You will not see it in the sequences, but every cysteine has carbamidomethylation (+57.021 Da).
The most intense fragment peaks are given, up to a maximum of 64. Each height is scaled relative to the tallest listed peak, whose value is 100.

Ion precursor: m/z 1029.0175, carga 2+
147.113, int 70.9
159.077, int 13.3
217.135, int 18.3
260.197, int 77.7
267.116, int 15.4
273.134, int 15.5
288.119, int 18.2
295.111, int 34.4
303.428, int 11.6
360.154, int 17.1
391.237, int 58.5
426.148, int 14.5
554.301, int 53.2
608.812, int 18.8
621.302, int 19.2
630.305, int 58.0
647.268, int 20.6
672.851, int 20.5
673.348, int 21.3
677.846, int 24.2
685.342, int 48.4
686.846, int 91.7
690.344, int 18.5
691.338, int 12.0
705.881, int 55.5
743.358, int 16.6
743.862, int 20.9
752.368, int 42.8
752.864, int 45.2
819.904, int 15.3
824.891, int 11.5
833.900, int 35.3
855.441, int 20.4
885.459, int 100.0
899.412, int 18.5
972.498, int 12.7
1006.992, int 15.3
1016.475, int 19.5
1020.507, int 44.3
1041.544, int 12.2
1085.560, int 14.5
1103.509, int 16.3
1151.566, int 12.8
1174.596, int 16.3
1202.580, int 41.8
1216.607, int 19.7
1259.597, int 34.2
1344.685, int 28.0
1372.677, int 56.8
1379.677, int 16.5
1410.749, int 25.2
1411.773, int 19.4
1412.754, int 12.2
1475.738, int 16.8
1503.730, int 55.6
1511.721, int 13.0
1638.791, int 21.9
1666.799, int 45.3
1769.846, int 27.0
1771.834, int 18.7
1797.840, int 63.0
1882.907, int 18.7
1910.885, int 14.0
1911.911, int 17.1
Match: TGEPFDNRVSVGIMYMIK 0.99
PTMs: none | Bonds covered: 12 of 17
Fragment matches: y1 = 147.113, y2 = 260.197, y3 = 391.237, y4 = 554.301, y5 = 685.342, y7 = 855.441, y9 = 1041.544, y12 = 1410.749, y12++ = 705.881, y15++ = 885.459, b2 = 159.077, b3 = 288.119, b6 = 647.268, b9 = 1016.475, b10 = 1103.509, b11 = 1202.580, b12 = 1259.597, b12++ = 630.305, b13 = 1372.677, b13++ = 686.846, b14 = 1503.730, b14++ = 752.368, b15 = 1666.799, b15++ = 833.900, b16 = 1797.840, b16++ = 899.412, b12-H2O++ = 621.302, b13-H2O++ = 677.846, b14-H2O++ = 743.358, b14-NH3++ = 743.862, b15-H2O++ = 824.891, a13 = 1344.685, a14 = 1475.738, a15 = 1638.791, a16 = 1769.846, precursor-NH3++ = 1020.507, internal MY-CO = 267.116, internal MY = 295.111, internal PFD = 360.154, internal MYM = 426.148, b14++ iso1 = 752.864

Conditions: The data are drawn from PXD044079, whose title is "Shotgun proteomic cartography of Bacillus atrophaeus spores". Sample origin: Bacillus atrophaeus ATCC 9372. Cleavage enzyme: trypsin. Instrument of acquisition: Q Exactive HF.